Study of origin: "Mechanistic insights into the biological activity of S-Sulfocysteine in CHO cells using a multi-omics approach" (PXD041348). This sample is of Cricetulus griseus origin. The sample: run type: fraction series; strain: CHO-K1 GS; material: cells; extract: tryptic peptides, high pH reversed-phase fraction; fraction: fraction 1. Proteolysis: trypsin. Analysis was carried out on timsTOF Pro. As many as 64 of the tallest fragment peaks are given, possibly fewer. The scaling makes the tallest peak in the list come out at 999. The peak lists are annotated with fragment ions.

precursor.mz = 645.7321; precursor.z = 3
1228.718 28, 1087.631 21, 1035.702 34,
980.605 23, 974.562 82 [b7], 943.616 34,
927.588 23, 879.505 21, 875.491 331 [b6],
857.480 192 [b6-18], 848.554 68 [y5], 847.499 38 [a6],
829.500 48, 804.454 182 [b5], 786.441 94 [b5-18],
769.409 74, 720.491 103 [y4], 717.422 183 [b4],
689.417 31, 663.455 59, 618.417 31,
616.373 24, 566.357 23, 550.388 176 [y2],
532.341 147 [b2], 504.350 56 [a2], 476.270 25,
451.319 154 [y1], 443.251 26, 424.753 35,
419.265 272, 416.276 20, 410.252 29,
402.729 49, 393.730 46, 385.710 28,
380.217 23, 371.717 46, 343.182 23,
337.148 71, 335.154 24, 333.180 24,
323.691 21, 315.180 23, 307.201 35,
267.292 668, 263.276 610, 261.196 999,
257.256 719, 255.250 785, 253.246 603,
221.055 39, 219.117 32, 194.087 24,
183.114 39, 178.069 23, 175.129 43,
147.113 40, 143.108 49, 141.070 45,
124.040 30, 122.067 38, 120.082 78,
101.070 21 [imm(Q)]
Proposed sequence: [TMTpro]-NLNASAVIQGLVK[TMTpro]
Est. probability: 99%
Mods: a TMTpro tag on the N-terminus and a TMTpro tag on K13; Formula: C74[13C]14H153N19[15N]4O24; Monoisotopic mass: 1934.1810 Da; Error: -3.4 ppm; Share of listed intensity explained: 23%; Cleavages seen: 9 of 12; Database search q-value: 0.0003; Observed mass: 1934.174 Da; Order not shown by the fragments: N1-L2, N3-A4, G10-L11